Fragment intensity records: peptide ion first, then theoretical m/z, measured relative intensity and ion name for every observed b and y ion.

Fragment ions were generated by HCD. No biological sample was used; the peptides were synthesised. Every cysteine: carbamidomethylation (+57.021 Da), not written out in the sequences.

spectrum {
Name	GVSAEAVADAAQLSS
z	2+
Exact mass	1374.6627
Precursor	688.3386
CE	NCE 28
# MZ	RelativeIntensity	Ion
106.05	147	y1
157.10	315	b2
193.08	999	y2
244.13	412	b3
306.17	171	y3
315.17	165	b4
434.22	229	y4
444.21	222	b5
505.26	113	y5
515.25	642	b6
614.31	635	b7
685.35	185	b8
762.36	149	y8
800.38	143	b9
861.43	88	y9
871.42	240	b10
942.45	286	b11
1070.51	357	b12
1183.60	124	b13
}

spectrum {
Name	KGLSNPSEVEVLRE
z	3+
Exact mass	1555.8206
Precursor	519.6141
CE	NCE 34
# MZ	RelativeIntensity	Ion
148.06	379	y1
258.66	17	y4^2+
299.17	35	b6^2+
299.21	25	b3
304.16	207	y2
342.69	29	b7^2+
372.72	43	y6^2+
386.24	33	b4
407.21	15	b8^2+
417.25	427	y3
500.28	601	b5
516.31	748	y4
521.26	19	b10^2+
529.28	62	y9^2+
597.34	66	b6
645.36	999	y5
684.37	135	b7
705.39	51	b13^2+
744.43	515	y6
813.41	555	b8
873.47	323	y7
912.48	96	b9
960.50	76	y8
1041.52	46	b10
}

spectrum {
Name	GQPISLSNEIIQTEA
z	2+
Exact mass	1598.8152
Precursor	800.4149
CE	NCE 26
# MZ	RelativeIntensity	Ion
186.09	924	b2
219.10	349	y2
283.14	423	b3
320.15	999	y3
396.22	604	b4
448.20	800	y4
483.26	207	b5
561.29	579	y5
596.34	488	b6
674.37	95	y6
683.37	180	b7
917.46	91	y8
926.46	402	b9
1004.49	154	y9
1039.54	584	b10
1152.63	585	b11
1204.61	149	y11
1280.68	268	b12
}

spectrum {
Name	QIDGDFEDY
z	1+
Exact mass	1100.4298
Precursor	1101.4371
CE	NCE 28
# MZ	RelativeIntensity	Ion
182.08	405	y1
242.15	569	b2
297.11	460	y2
357.18	422	b3
414.20	276	b4
426.15	281	y3
529.23	999	b5
573.22	407	y4
676.29	647	b6
688.25	28	y5
745.27	100	y6
805.34	634	b7
860.29	310	y7
920.36	715	b8
973.38	74	y8
}

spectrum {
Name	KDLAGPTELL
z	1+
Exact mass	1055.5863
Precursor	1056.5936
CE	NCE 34
# MZ	RelativeIntensity	Ion
132.10	97	y1
244.13	418	b2
245.19	73	y2
374.23	83	y3
428.25	518	b4
475.28	31	y4
485.27	587	b5
572.33	620	y5
582.32	102	b6
629.35	433	y6
683.37	300	b7
700.39	139	y7
812.41	999	b8
813.47	60	y8
925.50	762	b9
}

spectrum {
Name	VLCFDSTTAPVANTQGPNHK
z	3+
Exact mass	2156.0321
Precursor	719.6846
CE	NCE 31
# MZ	RelativeIntensity	Ion
147.11	125	y1
213.16	245	b2
373.19	174	b3
552.29	215	y5
581.80	540	y11^2+
617.32	108	y12^2+
761.88	85	y15^2+
781.40	124	y7
819.40	123	y16^2+
892.93	173	y17^2+
895.44	251	y8
966.48	296	y9
972.95	106	y18^2+
1065.54	95	y10
1162.60	999	y11
1233.63	100	y12
1334.68	105	y13
}

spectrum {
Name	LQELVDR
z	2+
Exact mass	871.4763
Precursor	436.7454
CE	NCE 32
# MZ	RelativeIntensity	Ion
175.12	326	y1
242.15	222	b2
251.65	22	y4^2+
290.15	132	y2
371.19	313	b3
380.20	9	y6^2+
389.21	191	y3
484.28	4	b4
502.30	345	y4
631.34	999	y5
759.40	199	y6
}

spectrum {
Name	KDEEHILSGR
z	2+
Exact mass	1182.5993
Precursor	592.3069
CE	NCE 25
# MZ	RelativeIntensity	Ion
175.12	49	y1
232.14	81	y2
244.13	181	b2
319.17	251	y3
341.70	51	y6^2+
373.17	91	b3
406.22	30	y7^2+
432.26	457	y4
470.75	233	y8^2+
476.74	15	b8^2+
502.21	171	b4
528.26	999	y9^2+
545.34	324	y5
639.27	242	b5
682.40	467	y6
752.36	279	b6
811.44	188	y7
865.44	147	b7
940.48	360	y8
952.47	57	b8
1009.49	21	b9
1055.51	450	y9
}

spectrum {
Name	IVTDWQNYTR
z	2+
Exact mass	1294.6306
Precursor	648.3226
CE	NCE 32
# MZ	RelativeIntensity	Ion
175.12	74	y1
213.16	384	b2
276.17	67	y2
314.21	38	b3
341.17	2	y5^2+
429.23	25	b4
434.21	52	y6^2+
439.23	68	y3
491.72	4	y7^2+
542.25	16	y8^2+
553.27	199	y4
591.78	5	y9^2+
615.31	8	b5
681.33	247	y5
743.37	4	b6
867.41	427	y6
982.44	245	y7
1083.49	999	y8
1182.55	106	y9
}

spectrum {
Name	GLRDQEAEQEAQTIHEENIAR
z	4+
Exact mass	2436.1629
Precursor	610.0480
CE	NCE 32
# MZ	RelativeIntensity	Ion
171.11	62	b2
175.12	206	y1
246.16	69	y2
350.17	119	b6^2+
385.69	158	b7^2+
434.72	497	y7^2+
442.24	153	b4
450.21	124	b8^2+
473.28	134	y4
491.26	137	y8^2+
514.24	50	b9^2+
541.78	440	y9^2+
570.30	383	b5
578.77	46	b10^2+
602.33	280	y5
605.81	209	y10^2+
641.33	982	y11^2+
699.34	932	b6
705.85	676	y12^2+
731.37	590	y6
769.88	276	y13^2+
770.38	963	b7
834.40	263	y14^2+
868.43	999	y7
869.92	49	y15^2+
899.42	568	b8
981.51	257	y8
1027.48	67	b9
1082.56	311	y9
1210.62	52	y10
}